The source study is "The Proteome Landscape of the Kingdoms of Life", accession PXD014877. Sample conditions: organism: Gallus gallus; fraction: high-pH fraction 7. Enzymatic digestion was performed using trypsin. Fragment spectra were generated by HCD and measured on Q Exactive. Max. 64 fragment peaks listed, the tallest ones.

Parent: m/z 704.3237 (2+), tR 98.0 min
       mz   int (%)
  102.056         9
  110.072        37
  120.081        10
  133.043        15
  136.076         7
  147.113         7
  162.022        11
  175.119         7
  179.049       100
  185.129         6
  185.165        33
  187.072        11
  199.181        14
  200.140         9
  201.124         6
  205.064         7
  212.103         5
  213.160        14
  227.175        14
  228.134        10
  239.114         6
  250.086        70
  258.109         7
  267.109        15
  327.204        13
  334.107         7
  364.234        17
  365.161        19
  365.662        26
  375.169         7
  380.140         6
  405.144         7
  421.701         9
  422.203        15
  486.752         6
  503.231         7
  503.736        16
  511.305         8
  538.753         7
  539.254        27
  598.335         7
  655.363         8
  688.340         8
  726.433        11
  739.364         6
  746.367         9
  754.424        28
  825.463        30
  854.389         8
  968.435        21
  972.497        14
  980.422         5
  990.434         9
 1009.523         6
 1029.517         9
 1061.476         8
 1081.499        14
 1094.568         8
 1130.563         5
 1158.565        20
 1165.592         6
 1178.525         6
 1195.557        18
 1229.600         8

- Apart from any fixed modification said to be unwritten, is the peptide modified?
  Affirmative: oxidation on M9 and carbamidomethylation on C13.

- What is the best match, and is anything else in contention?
  LIHFSGVAM[Oxidation]GEAC[Carbamidomethyl] (firm, 99%)

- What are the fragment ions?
  y1+ +C[Carbamidomethyl] = 179.05 | y2+ +A = 250.09 | b2+ +LI = 227.18 | b3+ +H = 364.23 | b4+ +F = 511.31 | b5+ +S = 598.34 | b6+ +G = 655.36 | b7+ +V = 754.42 | b8+ +A = 825.46 | b9+ +M[Oxidation] = 972.50 | b9++ = 486.75 | b10+ +G = 1029.52 | b11+ +E = 1158.57 | b12+ +A = 1229.60 | y10-CH4SO+ = 980.42 | b11-CH4SO+ = 1094.57 | a2+ = 199.18 | a7+ = 726.43 | a11+ = 1130.56 | int. GE = 187.07 | int. M[Oxidation]G = 205.06 | int. GVA = 228.13 | int. GEA = 258.11 | int. M[Oxidation]GE = 334.11 | int. GVAM[Oxidation] = 375.17 | int. AM[Oxidation]GE = 405.14 | immonium E = 102.06 | immonium H = 110.07 | immonium F = 120.08 | immonium C(cam) = 133.04

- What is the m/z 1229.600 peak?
  The ion b12+ accounts for m/z 1229.600: the first 12 residues (LIHFSGVAMGEA), charge 1+.

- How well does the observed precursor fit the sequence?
  By calculation the m/z is 704.3234, which means an error of +0.4 ppm.

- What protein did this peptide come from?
  T-complex protein 1 subunit beta (CCT2, A0A8V0YCP2, Gallus gallus), residues 371 to 383.